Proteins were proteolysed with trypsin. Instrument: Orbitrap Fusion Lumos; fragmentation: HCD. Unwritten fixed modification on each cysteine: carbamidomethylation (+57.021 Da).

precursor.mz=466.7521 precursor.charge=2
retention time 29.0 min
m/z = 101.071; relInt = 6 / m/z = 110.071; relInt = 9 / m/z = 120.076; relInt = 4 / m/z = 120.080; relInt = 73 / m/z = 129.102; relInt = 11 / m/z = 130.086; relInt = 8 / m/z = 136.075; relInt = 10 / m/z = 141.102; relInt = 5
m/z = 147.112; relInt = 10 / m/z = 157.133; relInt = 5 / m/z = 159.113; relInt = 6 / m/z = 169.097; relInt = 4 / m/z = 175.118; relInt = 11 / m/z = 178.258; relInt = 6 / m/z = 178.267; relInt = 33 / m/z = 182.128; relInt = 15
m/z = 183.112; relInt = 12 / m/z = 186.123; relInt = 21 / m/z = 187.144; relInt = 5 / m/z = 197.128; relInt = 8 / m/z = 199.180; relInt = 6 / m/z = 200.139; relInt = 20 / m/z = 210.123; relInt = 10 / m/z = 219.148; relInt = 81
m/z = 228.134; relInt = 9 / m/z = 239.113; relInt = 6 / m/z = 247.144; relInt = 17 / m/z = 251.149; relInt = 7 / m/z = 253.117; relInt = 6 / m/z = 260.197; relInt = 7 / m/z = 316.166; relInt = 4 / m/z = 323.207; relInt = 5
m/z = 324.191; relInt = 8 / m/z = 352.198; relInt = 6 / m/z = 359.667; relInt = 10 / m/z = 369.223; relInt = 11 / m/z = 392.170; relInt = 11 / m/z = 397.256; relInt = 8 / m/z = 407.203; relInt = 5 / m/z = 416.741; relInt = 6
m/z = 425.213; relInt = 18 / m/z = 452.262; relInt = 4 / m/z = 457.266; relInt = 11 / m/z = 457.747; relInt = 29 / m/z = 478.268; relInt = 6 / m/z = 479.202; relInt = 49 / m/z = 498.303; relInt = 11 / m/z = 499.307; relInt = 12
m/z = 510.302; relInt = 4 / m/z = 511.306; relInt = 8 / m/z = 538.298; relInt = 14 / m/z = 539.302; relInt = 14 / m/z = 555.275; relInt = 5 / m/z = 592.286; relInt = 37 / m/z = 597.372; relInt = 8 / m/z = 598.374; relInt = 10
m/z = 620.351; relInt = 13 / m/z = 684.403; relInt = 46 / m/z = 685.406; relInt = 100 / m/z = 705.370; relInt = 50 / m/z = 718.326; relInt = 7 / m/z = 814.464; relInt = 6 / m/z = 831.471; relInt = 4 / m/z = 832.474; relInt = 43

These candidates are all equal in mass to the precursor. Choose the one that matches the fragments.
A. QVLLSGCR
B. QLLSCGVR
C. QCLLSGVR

Result: A, QVLLSGCR. b and y ions matched to peaks: 6 for A, 1 for B and 1 for C.

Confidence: 99%
Identified fragments: y(1)+ +R = 175.118; y(3)+ +GC = 392.170; y(4)+ +S = 479.202; y(5)+ +L = 592.286; y(6)+ +L = 705.370; b(2)+ +QV = 228.134; b(2)-H2O+ = 210.123; b(3)-H2O+ = 323.207; b(3)-NH3+ = 324.191; a(1)+ = 101.071; a(2)+ = 200.139; precursor-H2O++ = 457.747
Probably mixed in: VFSVTHIK, charge 2, m/z 465.77; its peaks: y(1)+ = 147.112; b(2)+ = 247.144; y(2)+ = 260.197; y(3)+ = 397.256; y(4)+ = 498.303; y(5)+ = 597.372; y(6)+ = 684.403; y(7)+ = 831.471